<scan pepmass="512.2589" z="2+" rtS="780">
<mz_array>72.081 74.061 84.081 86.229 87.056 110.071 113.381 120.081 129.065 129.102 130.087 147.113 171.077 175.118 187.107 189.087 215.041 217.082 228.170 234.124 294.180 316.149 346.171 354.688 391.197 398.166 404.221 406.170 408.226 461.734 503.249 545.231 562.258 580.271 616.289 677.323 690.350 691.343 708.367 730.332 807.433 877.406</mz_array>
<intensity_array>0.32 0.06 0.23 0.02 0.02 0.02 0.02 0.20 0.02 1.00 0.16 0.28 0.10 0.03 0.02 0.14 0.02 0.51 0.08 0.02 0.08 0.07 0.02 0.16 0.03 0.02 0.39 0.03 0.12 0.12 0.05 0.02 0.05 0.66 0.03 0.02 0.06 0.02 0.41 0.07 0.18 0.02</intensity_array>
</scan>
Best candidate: TDVKGDNFK - firm, 99%
Modified residues: none
Molecular formula: C44H70N12O16
Error: -0.0 ppm
Intensity explained: 94%
Cleavages seen: 7 of 8
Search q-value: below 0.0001
Protein's organism: Nasonia vitripennis
Ion assignments: {"72.08": "imm V", "74.06": "a1", "84.08": "imm K-NH3", "87.06": "imm N", "120.08": "imm F", "129.10": "y1-H2O", "130.09": "y1-NH3", "147.11": "y1", "189.09": "a2", "217.08": "b2", "228.17": "int VK", "294.18": "y2", "316.15": "b3", "346.17": "y6-NH3²⁺", "354.69": "y6²⁺", "391.20": "y3-NH3", "404.22": "y7²⁺", "408.23": "y3", "461.73": "y8²⁺", "503.25": "prec-H2O²⁺", "562.26": "y5-H2O", "580.27": "y5", "616.29": "b6", "690.35": "y6-H2O", "691.34": "y6-NH3", "708.37": "y6", "730.33": "b7", "807.43": "y7", "877.41": "b8"}

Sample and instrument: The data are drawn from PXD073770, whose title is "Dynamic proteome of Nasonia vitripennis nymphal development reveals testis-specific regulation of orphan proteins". Sample origin: Nasonia vitripennis. Proteins were cut into peptides with trypsin. These spectra were measured on Q Exactive HF.